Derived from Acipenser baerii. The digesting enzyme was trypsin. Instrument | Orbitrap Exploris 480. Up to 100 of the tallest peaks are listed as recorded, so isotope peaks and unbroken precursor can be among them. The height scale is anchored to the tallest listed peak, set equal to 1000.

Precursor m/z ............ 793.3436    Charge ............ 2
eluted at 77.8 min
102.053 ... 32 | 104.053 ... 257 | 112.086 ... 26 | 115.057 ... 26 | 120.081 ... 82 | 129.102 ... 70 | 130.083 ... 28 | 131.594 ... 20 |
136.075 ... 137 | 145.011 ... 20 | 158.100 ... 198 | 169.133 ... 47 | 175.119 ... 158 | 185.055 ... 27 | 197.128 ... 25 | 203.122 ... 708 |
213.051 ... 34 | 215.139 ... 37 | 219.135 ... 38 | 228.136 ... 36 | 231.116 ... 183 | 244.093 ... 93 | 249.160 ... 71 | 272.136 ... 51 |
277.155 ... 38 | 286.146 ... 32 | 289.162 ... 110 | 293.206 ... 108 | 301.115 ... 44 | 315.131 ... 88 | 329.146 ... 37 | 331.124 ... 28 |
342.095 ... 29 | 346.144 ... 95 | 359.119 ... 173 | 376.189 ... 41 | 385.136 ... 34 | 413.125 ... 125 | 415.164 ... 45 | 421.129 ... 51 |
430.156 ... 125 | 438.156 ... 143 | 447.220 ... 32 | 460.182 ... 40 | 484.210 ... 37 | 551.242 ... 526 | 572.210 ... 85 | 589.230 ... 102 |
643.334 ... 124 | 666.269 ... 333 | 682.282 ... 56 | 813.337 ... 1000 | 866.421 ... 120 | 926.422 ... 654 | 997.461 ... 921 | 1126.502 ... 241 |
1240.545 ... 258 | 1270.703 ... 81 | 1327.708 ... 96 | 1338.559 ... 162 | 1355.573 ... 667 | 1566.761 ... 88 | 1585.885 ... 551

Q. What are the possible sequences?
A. MVDNEAIFDIC(+45.99)NR
Probability: 0.99

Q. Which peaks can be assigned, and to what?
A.
imm(M)	104.053
imm(R-17)	112.086
imm(F)	120.081
y(1)	175.119
a(2)	203.122
b(2)	231.116
int. NE	244.093
y(2)-17	272.136
y(2)	289.162
int. NEA	315.131
int. VDN	329.146
b(3)	346.144
int. DNE	359.119
int. IFD	376.189
y(3)-17	421.129
int. DNEA	430.156
y(3)	438.156
b(4)	460.182
y(4)	551.242
b(5)	589.230
y(5)	666.269
y(6)	813.337
y(7)	926.422
y(8)	997.461
y(9)	1126.502
y(10)	1240.545
y(11)	1355.573

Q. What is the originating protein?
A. Tubulin alpha-1C chain (EOD39_8755, A0A444U2W1, Acipenser ruthenus), residues 385 to 397; it is shared, with other genes numbering 2.

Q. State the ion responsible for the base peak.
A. The peak at m/z 813.337 belongs to y(6), i.e. the last 6 residues (FDICNR), charge 1+.

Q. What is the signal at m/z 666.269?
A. The identity of the m/z 666.269 peak is y(5): the last 5 residues (DICNR), charge 1+.